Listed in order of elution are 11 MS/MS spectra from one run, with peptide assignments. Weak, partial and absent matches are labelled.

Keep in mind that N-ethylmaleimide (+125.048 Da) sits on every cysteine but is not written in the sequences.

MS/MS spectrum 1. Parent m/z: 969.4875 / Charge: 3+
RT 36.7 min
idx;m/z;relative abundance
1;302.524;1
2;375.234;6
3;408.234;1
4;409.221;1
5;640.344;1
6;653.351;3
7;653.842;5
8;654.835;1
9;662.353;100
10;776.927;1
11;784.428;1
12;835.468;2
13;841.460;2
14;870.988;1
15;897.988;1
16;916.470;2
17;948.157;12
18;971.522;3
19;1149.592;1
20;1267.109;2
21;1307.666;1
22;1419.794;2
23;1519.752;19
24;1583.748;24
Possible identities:
#1 ASEASRPIM[Oxidation]AQNPVDPPGRPEVTDVTR - 40%
Measured neutral mass: 2905.441 Da
Peak labels:
375.234  y3
408.234  internal-PPGR
653.351  y12-H2O(2+)
653.842  y12-NH3(2+)
662.353  y12(2+)
916.470  y8
948.157  precursor-CH4SO(3+)
1519.752  b15-CH4SO
1583.748  b15

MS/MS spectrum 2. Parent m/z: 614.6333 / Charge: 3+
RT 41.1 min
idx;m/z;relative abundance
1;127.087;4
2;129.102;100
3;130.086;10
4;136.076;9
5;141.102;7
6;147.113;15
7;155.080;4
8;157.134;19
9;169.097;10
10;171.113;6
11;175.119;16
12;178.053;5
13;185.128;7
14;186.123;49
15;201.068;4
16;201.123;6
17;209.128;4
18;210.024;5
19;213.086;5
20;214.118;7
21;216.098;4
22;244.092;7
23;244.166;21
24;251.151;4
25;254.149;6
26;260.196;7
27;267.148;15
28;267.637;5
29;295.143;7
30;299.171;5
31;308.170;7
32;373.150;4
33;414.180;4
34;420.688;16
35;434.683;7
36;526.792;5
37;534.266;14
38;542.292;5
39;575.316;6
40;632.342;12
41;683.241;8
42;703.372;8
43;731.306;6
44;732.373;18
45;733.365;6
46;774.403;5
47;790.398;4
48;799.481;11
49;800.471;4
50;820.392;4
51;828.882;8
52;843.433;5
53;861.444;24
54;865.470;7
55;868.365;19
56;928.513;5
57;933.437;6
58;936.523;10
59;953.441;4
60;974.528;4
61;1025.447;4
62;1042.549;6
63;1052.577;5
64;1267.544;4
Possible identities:
#1 GKCTTDHISAAGPW[Dioxidation]LK - 90%
Mods: dioxidation on W14; Molecular formula: C80H124N22O26S; Mass error: +0.2 ppm; Intensity explained: 48%; From protein: Aconitate hydratase, mitochondrial (Aco2, Q9ER34); Measured neutral mass: 1840.878 Da
Peak labels:
129.102  y1-H2O
130.086  y1-NH3
147.113  y1
169.097  b2-NH3
186.123  b2
260.196  y2
373.150  internal-GPW[Dioxidation]
414.180  b3
434.683  b7(2+)
575.316  y4
632.342  y5
703.372  y6
731.306  b6
774.403  y7
828.882  y14(2+)
843.433  y8-H2O
861.444  y8
868.365  b7
974.528  y9

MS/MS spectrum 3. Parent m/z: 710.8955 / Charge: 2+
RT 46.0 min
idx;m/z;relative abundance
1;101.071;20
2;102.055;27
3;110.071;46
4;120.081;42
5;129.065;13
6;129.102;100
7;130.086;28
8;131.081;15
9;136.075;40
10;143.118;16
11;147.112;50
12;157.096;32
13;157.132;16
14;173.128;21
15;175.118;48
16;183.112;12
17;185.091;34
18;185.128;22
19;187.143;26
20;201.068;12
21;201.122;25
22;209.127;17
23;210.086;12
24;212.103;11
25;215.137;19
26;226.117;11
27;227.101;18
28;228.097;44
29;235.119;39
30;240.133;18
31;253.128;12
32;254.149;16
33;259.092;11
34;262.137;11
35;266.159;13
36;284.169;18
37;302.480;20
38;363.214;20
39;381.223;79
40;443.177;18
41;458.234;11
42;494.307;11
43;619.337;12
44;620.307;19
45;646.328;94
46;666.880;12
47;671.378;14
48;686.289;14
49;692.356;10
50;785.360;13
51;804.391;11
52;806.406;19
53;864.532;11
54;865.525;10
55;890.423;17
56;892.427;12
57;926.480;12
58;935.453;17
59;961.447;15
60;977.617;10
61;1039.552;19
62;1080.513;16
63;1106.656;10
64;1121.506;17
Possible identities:
#1 SPEELEKLLPHK via the M+1 peak - 99%
Mods: none; Molecular formula: C64H106N16O20; Intensity explained: 38%; From protein: Glucose-6-phosphate isomerase (Gpi, Q6P6V0); Measured neutral mass: 1419.776 Da (M+1 peak)
Peak labels:
102.055  E immonium
110.071  H immonium
129.102  y1-H2O
130.086  y1-NH3
147.112  y1
157.096  a2
185.091  b2
266.159  y2-H2O
284.169  y2
363.214  y3-H2O
381.223  y3
443.177  b4
494.307  y4
666.880  y11(2+)
864.532  y7
926.480  b8
977.617  y8
1039.552  b9
1106.656  y9

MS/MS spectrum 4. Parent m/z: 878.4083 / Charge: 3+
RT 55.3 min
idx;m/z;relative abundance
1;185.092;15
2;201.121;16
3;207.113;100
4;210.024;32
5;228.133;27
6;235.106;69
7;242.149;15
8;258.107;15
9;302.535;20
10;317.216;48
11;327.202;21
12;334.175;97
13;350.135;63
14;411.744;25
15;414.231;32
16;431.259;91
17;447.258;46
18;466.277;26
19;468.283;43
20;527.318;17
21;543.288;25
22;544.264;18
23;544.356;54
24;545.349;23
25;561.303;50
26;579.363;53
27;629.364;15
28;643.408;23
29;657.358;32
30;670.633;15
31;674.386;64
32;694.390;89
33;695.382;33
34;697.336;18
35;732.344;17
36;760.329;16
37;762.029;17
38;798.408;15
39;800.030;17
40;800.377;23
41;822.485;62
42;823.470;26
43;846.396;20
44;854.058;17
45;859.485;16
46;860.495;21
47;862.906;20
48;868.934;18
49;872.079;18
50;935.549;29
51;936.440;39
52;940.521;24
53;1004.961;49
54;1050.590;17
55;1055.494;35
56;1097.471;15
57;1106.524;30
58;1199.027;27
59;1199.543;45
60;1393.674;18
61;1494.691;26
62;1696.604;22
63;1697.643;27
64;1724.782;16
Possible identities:
#1 AYDATTHFETTCDDIKDIYKR via the M+2 peak - 99%
Mods: only the fixed ones; Molecular formula: C115H171N29O40S; Intensity explained: 40%; From protein: Rab GDP dissociation inhibitor beta (Gdi2, P50399); Measured neutral mass: 2632.203 Da (M+2 peak)
Peak labels:
207.113  a2
235.106  b2
350.135  b3
411.744  y6(2+)
466.277  y3
468.283  y7(2+)
579.363  y4
694.390  y5
697.336  y10(2+)
760.329  b7
822.485  y6
854.058  y20(3+)
862.906  y13(2+)
872.079  precursor-NH3(3+)
935.549  y7
936.440  y14(2+)
1004.961  y15(2+)
1050.590  y8
1055.494  y16(2+)
1393.674  y10
1724.782  y13

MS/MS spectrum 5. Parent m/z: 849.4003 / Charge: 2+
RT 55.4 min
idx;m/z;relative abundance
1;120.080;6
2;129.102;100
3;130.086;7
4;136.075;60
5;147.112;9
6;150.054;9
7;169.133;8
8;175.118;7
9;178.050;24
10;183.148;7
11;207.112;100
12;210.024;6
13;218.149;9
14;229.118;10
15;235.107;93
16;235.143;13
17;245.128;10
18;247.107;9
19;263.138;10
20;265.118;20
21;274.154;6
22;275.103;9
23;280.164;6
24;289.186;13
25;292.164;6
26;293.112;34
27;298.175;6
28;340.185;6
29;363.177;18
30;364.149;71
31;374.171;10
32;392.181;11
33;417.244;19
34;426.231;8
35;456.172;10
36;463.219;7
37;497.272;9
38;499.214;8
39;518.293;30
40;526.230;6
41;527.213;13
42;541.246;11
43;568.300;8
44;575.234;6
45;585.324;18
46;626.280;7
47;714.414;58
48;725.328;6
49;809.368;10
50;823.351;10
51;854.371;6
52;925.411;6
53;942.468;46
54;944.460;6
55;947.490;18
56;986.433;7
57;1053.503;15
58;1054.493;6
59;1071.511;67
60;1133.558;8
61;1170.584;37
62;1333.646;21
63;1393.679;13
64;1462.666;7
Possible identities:
#1 AYEYVECPVTGAAAK via the M+1 peak - 99%
Mods: only the fixed ones; Molecular formula: C76H113N17O25S; Intensity explained: 79%; From protein: Holocytochrome c-type synthase (Hccs, D3ZL85); Measured neutral mass: 1696.786 Da (M+1 peak)
Peak labels:
129.102  y1-H2O
130.086  y1-NH3
136.075  Y immonium
147.112  y1
207.112  a2
218.149  y2
229.118  internal-VE
235.107  b2
235.143  internal-YV-CO
263.138  internal-YV
265.118  internal-YE-CO
275.103  internal-YE-H2O
280.164  internal-PVT-H2O
289.186  y3
293.112  internal-YE
298.175  internal-PVT
364.149  b3
374.171  internal-EYV-H2O
392.181  internal-EYV
417.244  y5
426.231  internal-PVTGA
456.172  internal-YEY
463.219  y9-NH3(2+)
497.272  internal-PVTGAA
499.214  a4
518.293  y6
526.230  internal-CPVT
527.213  b4
626.280  b5
714.414  y8
942.468  y9
1053.503  y10-H2O
1054.493  y10-NH3
1071.511  y10
1170.584  y11
1333.646  y12

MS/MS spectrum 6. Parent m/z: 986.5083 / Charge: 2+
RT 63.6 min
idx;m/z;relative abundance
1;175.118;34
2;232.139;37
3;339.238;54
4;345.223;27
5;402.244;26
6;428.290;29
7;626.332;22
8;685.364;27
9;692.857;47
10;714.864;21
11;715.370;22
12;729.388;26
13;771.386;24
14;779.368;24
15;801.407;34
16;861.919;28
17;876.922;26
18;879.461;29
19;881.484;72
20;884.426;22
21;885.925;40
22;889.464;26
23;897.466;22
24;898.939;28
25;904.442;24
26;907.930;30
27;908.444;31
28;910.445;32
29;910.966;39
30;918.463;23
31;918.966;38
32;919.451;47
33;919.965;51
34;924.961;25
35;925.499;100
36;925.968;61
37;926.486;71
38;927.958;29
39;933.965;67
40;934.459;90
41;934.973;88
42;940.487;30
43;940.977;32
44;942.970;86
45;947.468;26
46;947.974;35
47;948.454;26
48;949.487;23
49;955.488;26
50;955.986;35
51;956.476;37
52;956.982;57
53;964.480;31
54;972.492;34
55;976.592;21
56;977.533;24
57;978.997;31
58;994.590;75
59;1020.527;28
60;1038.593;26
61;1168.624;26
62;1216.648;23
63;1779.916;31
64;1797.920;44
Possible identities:
#1 VLDSGAPIKIPVGPETLGR plus an iron(III) ion in place of three protons (+52.911 Da), site not determined - 40%
Measured neutral mass: 1971.002 Da
Peak labels:
175.118  y1
232.139  y2
345.223  y3
729.388  y7
925.499  y9
927.958  y18-H2O(2+)
1038.593  y10

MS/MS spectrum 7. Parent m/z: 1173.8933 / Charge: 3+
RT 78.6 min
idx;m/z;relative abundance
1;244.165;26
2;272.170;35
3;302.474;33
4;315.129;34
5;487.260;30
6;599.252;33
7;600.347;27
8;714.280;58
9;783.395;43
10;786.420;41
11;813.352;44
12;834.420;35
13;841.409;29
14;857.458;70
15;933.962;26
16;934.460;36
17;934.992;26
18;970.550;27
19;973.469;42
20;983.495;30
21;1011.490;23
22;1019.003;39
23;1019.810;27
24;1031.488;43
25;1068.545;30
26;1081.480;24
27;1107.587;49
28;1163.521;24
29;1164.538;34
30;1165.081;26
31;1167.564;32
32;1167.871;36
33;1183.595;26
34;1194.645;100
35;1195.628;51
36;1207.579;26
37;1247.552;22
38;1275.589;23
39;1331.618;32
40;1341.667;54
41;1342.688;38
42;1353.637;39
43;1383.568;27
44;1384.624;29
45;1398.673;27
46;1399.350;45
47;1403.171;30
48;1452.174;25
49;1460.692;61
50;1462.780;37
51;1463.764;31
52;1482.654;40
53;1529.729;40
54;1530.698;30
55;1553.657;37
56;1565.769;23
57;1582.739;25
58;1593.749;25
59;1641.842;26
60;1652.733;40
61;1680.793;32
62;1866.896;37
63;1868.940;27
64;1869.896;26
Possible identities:
#1 ANEFHDVNCEVVAVSVDSHFSHLAWINTPR via the M+1 peak - 99%
Mods: only the fixed ones; Molecular formula: C156H228N44O48S; Intensity explained: 56%; From protein: Thioredoxin-dependent peroxide reductase, mitochondrial (Prdx3, Q9Z0V6); Measured neutral mass: 3518.658 Da (M+1 peak)
Peak labels:
272.170  y2
315.129  b3
487.260  y4
599.252  b5
600.347  y5
714.280  b6
783.395  y13(2+)
786.420  y6
813.352  b7
857.458  y7
933.962  y16(2+)
934.460  y16(2+) M+1
970.550  y8
983.495  y17(2+)
1019.003  y18(2+)
1068.545  y19(2+)
1107.587  y9
1167.564  precursor-H2O(3+)
1167.871  precursor-NH3(3+)
1194.645  y10
1331.618  b23(2+)
1353.637  y23(2+)
1383.568  b11
1403.171  y24(2+)
1452.174  y25-NH3(2+)
1460.692  y25(2+)
1482.654  b12
1553.657  b13
1565.769  y13
1593.749  y27-H2O(2+)
1652.733  b14
1680.793  y14
1866.896  y16

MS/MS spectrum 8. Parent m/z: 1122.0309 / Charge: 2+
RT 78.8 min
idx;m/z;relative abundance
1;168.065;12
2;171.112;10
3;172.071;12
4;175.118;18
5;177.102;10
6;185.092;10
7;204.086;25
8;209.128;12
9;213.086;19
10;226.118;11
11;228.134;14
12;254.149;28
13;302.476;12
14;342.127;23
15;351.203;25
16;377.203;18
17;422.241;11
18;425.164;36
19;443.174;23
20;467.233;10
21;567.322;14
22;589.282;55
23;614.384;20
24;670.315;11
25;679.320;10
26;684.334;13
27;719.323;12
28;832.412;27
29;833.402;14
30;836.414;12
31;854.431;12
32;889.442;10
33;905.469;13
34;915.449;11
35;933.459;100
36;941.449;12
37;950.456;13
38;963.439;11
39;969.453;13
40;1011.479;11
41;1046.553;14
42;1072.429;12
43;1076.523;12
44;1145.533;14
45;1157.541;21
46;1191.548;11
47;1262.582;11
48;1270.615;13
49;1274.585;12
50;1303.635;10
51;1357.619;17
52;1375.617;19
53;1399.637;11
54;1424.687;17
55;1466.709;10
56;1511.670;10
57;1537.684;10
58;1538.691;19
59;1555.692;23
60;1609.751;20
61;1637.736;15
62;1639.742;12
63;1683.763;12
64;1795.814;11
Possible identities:
#1 GIGFGQGAGCLSTDTGEHLGLQ - 90%
Mods: only the fixed ones; Molecular formula: C95H147N27O34S; Mass error: +6.6 ppm; Intensity explained: 17%; From protein: Cysteine and glycine-rich protein 3 (Csrp3, P50463); Measured neutral mass: 2242.047 Da
Peak labels:
171.112  b2
228.134  b3
567.322  y5
836.414  y8-H2O
854.431  y8
969.453  y9
1157.541  y11
1270.615  y12
1274.585  b13
1537.684  y14-H2O
1538.691  y14-NH3
1555.692  y14
1683.763  y16

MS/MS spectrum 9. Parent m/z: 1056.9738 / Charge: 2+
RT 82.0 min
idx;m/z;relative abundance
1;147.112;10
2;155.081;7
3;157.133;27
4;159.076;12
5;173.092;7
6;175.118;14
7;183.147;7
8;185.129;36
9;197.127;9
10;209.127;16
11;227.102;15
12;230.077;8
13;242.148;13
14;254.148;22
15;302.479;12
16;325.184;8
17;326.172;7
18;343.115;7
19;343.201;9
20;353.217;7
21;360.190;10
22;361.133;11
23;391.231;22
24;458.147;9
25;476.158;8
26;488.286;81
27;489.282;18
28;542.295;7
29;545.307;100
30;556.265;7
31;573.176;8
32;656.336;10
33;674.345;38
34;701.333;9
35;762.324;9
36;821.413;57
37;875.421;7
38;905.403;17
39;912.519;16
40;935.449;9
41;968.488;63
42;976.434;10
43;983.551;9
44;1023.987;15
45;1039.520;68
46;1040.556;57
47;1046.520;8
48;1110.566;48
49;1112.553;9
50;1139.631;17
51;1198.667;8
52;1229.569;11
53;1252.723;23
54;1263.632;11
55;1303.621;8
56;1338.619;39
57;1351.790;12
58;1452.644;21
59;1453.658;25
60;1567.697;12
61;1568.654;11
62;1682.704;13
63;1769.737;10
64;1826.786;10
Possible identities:
#1 LATGSDDNCAAFFEGPPFK via the M+1 peak - 99%
Mods: only the fixed ones; Molecular formula: C95H134N22O31S; Intensity explained: 61%; From protein: WD repeat-containing protein 1 (Wdr1, Q5RKI0); Measured neutral mass: 2111.933 Da (M+1 peak)
Peak labels:
147.112  y1
155.081  internal-GP
157.133  a2
159.076  internal-TG
173.092  internal-AT
185.129  b2
230.077  internal-DN
325.184  b4-H2O
343.201  b4
361.133  internal-TGSD
391.231  y3
488.286  y4
545.307  y5
656.336  y6-H2O
674.345  y6
821.413  y7
968.488  y8
1039.520  y9
1110.566  y10
1338.619  y11
1452.644  y12
1453.658  y12 M+1
1567.697  y13
1682.704  y14
1769.737  y15
1826.786  y16

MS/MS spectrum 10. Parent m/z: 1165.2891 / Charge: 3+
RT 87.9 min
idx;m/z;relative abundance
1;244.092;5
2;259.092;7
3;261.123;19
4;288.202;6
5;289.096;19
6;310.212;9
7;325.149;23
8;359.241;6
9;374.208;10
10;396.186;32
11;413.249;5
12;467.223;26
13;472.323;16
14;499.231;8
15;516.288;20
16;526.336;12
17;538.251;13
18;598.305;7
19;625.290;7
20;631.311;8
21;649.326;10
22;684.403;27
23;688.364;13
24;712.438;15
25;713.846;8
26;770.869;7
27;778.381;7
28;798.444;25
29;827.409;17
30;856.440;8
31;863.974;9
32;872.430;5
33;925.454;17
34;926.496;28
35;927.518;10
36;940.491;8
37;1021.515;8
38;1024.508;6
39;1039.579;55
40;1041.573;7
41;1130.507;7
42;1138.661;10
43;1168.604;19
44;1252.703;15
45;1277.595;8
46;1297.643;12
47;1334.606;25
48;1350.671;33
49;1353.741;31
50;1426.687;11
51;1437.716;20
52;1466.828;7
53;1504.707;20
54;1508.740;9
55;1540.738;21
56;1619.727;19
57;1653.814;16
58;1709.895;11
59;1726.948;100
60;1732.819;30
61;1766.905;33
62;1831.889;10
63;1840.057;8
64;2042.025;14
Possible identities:
#1 KGQVLSVCVEEENIIPYITNVLQNPDLALR via the M+1 peak - 99%
Mods: only the fixed ones; Molecular formula: C155H254N40O49S; Intensity explained: 53%; From protein: Clathrin heavy chain 1 (Cltc, P11442); Measured neutral mass: 3492.845 Da (M+1 peak)
Peak labels:
244.092  internal-EN
259.092  internal-EE
261.123  internal-PY
288.202  y2
359.241  y3
374.208  internal-IPY
413.249  b4
472.323  y4
526.336  b5
649.326  b11(2+)
684.403  y6
688.364  internal-PYITNV
712.438  b7
713.846  b12(2+)
770.869  b13(2+)
798.444  y7
827.409  b14(2+)
863.974  y15(2+)
926.496  y8
940.491  b8
1138.661  y10
1168.604  b10
1252.703  y11
1297.643  b11
1353.741  y12
1426.687  b12
1466.828  y13
1540.738  b13
1653.814  b14
1709.895  y15-NH3
1726.948  y15
1766.905  b15
1840.057  y16

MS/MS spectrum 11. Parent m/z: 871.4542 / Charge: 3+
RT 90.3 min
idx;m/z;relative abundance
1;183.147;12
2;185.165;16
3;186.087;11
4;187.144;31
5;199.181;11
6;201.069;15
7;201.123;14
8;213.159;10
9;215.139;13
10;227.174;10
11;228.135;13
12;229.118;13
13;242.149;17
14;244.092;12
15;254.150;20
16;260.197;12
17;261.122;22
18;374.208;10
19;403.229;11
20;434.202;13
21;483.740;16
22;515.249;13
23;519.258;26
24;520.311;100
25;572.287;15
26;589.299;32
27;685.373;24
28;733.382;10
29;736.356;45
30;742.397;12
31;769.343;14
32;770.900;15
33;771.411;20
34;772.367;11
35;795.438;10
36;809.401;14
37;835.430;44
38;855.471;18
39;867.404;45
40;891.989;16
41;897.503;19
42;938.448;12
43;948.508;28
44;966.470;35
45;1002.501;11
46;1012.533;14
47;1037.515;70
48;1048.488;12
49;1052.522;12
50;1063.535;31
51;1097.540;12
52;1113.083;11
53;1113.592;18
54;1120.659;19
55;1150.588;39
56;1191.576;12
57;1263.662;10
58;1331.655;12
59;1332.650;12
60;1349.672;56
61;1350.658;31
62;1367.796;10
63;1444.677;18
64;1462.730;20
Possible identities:
#1 IGIAAQMLGLAQGCFDYTIPYIK via the M+1 peak - 90%
Mods: only the fixed ones; Molecular formula: C121H187N27O33S2; Intensity explained: 16%; From protein: Short/branched chain specific acyl-CoA dehydrogenase, mitochondrial (Acadsb, P70584); Measured neutral mass: 2611.341 Da (M+1 peak)
Peak labels:
260.197  y2
520.311  y4
685.373  b7
855.471  b9
897.503  y7
1012.533  y8
1444.677  y11

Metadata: Organism: Rattus norvegicus. Digestion was done with trypsin. Spectra from Q Exactive HF.